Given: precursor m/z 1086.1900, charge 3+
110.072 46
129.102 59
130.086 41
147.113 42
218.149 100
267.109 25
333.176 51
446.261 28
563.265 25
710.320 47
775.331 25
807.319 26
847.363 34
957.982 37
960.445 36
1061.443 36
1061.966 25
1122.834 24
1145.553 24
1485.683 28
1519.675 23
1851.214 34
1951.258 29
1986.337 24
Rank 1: EAVGDHTHINAMGADAEGKHELADEVLLDAK
Reliability: 0.90
Other possibilities: -
PTMs: none
Error: +0.5 ppm
Explained intensity: 64%
From protein: Alanine dehydrogenase (ala, A0A6C0UNH3)
Protein positions: 212-242
Residues the ladder does not order: E1-T7, N10-A11, M12-D15, A16-L27
Fragment matches: 110.072 = H immonium, 129.102 = y1-18, 130.086 = y1-17, 147.113 = y1, 218.149 = y2, 267.109 = int HE, 333.176 = y3, 446.261 = y4, 710.320 = b7, 847.363 = b8, 960.445 = b9, 1145.553 = b11, 1519.675 = b15

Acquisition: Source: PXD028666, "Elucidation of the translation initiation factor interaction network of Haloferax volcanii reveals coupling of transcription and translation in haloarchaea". The sample under study is from Haloferax volcanii. The study maps the protein-protein interaction network of archaeal translation initiation factors and RNA polymerase subunits in Haloferax volcanii. N-terminally His6-tagged baits were overproduced in deletion or wild-type strains, affinity isolated under high salt, and co-isolated proteins identified by LC-MS/MS, with DHFR-overproducing and empty-vector strains as negative controls, in three biological replicates. Recorded for this sample: material: cytoplasmic extract, nickel affinity eluate; extract: His6-tag co-affinity isolation, tryptic digest. The proteins had been digested by trypsin. Acquisition: HCD on LTQ Orbitrap Velos.